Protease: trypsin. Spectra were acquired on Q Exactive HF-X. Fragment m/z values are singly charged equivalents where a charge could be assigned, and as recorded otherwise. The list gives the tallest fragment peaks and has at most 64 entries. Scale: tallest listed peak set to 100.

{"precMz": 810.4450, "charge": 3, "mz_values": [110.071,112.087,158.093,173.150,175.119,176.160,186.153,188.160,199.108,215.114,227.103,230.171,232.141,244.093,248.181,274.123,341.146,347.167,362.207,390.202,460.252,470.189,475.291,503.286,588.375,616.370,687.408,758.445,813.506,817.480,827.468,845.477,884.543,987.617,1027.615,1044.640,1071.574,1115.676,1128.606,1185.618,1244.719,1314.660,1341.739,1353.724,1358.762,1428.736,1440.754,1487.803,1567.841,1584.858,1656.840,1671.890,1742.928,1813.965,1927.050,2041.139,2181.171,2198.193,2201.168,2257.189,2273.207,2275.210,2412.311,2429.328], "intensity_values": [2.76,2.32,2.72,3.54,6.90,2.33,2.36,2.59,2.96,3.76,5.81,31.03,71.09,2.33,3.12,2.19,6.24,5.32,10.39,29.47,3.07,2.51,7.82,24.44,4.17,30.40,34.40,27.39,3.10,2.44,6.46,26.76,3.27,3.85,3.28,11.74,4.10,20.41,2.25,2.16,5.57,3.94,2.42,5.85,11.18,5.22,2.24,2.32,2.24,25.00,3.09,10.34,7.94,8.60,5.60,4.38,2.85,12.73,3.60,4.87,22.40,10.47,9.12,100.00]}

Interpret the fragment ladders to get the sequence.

Precursor m/z = 810.4450, charge = 3+, neutral mass = 2428.313 Da.

y ladder (C-terminus first), start = water + proton (19.018):
y1 175.119: +156.101 = R
y2 232.141: +57.022 = G
y3 347.167: +115.026 = D
y4 460.252: +113.085 = L/I
y? 987.617: +527.365 = a stretch that the mass alone does not identify
y? 1044.640: +57.023 = G
y? 1115.676: +71.036 = A
y? 1244.719: +129.043 = E
y? 1358.762: +114.043 = N
y? 1487.803: +129.041 = E
y? 1584.858: +97.055 = P
y? 1671.890: +87.032 = S
y? 1742.928: +71.038 = A
y? 1813.965: +71.037 = A
y? 1927.050: +113.085 = L/I
MH+ - last y ion: 502.27 = a gap that fits C(+57.02) + L/I, or S + W, after taking off the terminal +229.16 (order open)

Reading from the N-terminal end, the b series starts at a proton (1.007):
b1 390.202: +389.195 = C(+57.02) with the terminal +229.16
b2 503.286: +113.084 = L/I
b3 616.370: +113.084 = L/I
b4 687.408: +71.038 = A
b5 758.445: +71.037 = A
b6 845.477: +87.032 = S
b8 1071.574: +226.097 = a gap that fits E + P (order open)
b9 1185.618: +114.044 = N
b10 1314.660: +129.042 = E
b? 2198.193: +883.533 = a stretch that the mass alone does not identify
Delta mass, final b ion to full peptide (MH+ minus water): 213.12 = a gap that fits G + R, or N + V (order open)

Partial sequence: [TMT6plex]-C[Carbamidomethyl]LLAASPENEAG[527.365 Da]LDGR. I and L are not distinguished.

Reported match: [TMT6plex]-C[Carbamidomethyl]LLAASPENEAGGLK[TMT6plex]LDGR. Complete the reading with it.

- GLK[TMT6plex]: calculated 527.363, observed 527.365
The whole peptide comes to 2428.315 Da, against 2428.313 measured.

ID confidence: high
Fragment matches:
- 112.087: imm R-NH3
- 158.093: y1-NH3
- 175.119: y1
- 199.108: internal PE-CO
- 215.114: y2-NH3
- 227.103: internal PE
- 230.171: cleaved tag
- 232.141: y2
- 244.093: internal EN
- 341.146: internal PEN
- 347.167: y3
- 362.207: a1
- 390.202: b1
- 460.252: y4
- 470.189: internal PENE
- 475.291: a2
- 503.286: b2
- 588.375: a3
- 616.370: b3
- 687.408: b4
- 758.445: b5
- 817.480: a6
- 827.468: b6-H2O
- 845.477: b6
- 987.617: y7
- 1027.615: y8-NH3
- 1044.640: y8
- 1071.574: b8
- 1115.676: y9
- 1185.618: b9
- 1244.719: y10
- 1314.660: b10
- 1341.739: y11-NH3
- 1358.762: y11
- 1487.803: y12
- 1567.841: y13-NH3
- 1584.858: y13
- 1671.890: y14
- 1742.928: y15
- 1813.965: y16
- 1927.050: y17
- 2181.171: b17-NH3
- 2198.193: b17
- 2429.328: precursor